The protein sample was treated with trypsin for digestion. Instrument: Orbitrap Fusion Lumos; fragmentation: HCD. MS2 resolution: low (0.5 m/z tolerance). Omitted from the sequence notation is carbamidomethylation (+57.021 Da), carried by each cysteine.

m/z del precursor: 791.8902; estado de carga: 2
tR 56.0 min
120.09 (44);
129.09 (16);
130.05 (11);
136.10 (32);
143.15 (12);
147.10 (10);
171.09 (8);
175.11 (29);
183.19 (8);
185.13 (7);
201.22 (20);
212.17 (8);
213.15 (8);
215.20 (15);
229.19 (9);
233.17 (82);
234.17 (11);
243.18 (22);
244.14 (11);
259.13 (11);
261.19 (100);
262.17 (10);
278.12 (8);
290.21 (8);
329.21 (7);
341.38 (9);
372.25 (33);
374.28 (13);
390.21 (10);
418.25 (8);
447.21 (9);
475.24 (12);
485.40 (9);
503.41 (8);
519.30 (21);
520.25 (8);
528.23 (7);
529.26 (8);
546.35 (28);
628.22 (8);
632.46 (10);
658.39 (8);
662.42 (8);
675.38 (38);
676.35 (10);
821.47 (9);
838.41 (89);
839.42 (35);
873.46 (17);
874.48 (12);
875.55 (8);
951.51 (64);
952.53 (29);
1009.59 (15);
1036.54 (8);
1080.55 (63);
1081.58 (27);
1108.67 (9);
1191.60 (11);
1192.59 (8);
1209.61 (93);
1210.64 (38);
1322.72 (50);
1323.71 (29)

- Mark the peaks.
  y1 at 175.11; y2 at 290.21; y3 at 418.25; y4 at 546.35; y5 at 675.38; y6 at 838.41; y7 at 951.51; y8 at 1080.55; y9 at 1209.61; y10 at 1322.72; b2 at 261.19; b3 at 374.28; b4 at 503.41; b5 at 632.46; y4-H2O at 528.23; y4-NH3 at 529.26; y5-NH3 at 658.39; y6-NH3 at 821.47; y9-H2O at 1191.60; b2-H2O at 243.18; b4-H2O at 485.40; a2 at 233.17; a8 at 1009.59; imm. F at 120.09; imm. Y at 136.10; y5 isotope at 676.35; y6 isotope at 839.42; y7 isotope at 952.53; y8 isotope at 1081.58; y9 isotope at 1210.64; y10 isotope at 1323.71

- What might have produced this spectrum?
  * IFIEEIYEQQDR	firm

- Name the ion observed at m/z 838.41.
  The annotation at m/z 838.41 is y6, which stands for the last 6 residues (YEQQDR), charge 1+.

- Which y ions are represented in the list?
  y1, y2, y3, y4, y5, y6, y7, y8, y9 and y10.

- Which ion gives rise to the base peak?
  The ion b2 gives the peak at m/z 261.19; it corresponds to the first 2 residues (IF), charge 1+.